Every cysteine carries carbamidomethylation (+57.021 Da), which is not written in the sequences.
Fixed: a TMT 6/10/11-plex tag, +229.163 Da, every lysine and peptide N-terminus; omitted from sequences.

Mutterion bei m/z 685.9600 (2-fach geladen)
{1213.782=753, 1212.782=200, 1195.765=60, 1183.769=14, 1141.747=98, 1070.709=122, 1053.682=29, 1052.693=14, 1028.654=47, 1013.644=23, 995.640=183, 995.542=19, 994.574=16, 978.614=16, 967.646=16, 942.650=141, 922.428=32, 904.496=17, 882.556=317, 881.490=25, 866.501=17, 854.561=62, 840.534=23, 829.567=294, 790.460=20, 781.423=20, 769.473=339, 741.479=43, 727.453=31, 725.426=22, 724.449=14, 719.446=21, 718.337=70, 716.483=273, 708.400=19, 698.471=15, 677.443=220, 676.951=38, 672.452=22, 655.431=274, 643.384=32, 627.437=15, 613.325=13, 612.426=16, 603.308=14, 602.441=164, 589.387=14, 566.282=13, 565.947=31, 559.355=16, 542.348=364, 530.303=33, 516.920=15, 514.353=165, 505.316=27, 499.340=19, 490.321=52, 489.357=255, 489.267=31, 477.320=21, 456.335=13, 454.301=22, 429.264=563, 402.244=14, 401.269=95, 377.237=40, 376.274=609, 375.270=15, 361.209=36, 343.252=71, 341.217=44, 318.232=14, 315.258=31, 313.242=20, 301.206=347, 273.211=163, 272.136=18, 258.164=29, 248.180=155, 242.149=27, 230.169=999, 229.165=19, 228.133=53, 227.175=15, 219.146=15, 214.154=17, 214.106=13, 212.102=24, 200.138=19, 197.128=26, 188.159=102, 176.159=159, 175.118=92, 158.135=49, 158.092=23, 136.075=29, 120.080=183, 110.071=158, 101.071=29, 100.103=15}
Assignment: AQLLNIIK [70%]
Neutral mass: 1369.905 Da
Fragment matches:
101.07,imm(Q)
200.14,int(LN-CO)
214.15,int(QL-CO)
227.18,int(LL)
228.13,int(LN)
230.17,whole tag
242.15,int(QL)
273.21,a_1
301.21,b_1
341.22,int(LLN)
376.27,y_1
401.27,a_2
429.26,b_2
454.30,int(LLNI)
489.36,y_2
514.35,a_3
542.35,b_3
602.44,y_3
627.44,a_4
655.43,b_4
676.95,p-H2O^2+
677.44,p-NH3^2+
698.47,y_4-H2O
716.48,y_4
741.48,a_5
769.47,b_5
829.57,y_5
854.56,a_6
882.56,b_6
942.65,y_6
967.65,a_7
978.61,b_7-NH3
995.64,b_7
1053.68,y_7-NH3
1070.71,y_7

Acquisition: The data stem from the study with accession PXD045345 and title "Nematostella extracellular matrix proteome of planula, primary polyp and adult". Species of origin: Nematostella vectensis. Sample details: material: decellularized mesoglea (extracellular matrix). The protease used was trypsin. Spectrometer: Q Exactive.